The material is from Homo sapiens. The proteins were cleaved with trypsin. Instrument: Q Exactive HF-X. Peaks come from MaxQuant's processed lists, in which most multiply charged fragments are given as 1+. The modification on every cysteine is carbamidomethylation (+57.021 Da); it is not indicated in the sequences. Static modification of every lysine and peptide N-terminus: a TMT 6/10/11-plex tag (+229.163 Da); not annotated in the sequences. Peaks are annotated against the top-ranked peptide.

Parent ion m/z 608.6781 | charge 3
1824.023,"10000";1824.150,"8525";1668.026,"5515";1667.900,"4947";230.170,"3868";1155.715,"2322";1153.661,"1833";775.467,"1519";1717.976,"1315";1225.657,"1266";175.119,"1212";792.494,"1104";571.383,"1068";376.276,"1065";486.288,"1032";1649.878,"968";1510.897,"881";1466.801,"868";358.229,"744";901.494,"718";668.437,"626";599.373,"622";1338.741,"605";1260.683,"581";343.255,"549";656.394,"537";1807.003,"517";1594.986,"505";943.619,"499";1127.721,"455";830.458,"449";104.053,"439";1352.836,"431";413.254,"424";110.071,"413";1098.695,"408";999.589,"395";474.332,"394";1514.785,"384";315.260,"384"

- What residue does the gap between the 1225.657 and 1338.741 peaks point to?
  The match is leucine or isoleucine (L/I): gap 113.084, residue mass 113.084.

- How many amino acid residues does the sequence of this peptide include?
  The peptide is 12 residues long.

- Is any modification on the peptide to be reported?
  The answer is no.

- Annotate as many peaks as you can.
  y1	175.119
y4	792.494
y9	1225.657
y10	1338.741
y11	1466.801
b1	358.229
b2	486.288
b3	599.373
b4	656.394
b6	830.458
b7	901.494
y4-17	775.467
precursor	1824.023
imm M	104.053
cleaved tag	230.170

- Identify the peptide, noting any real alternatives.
  * QQIGSSAMPYKR [99%]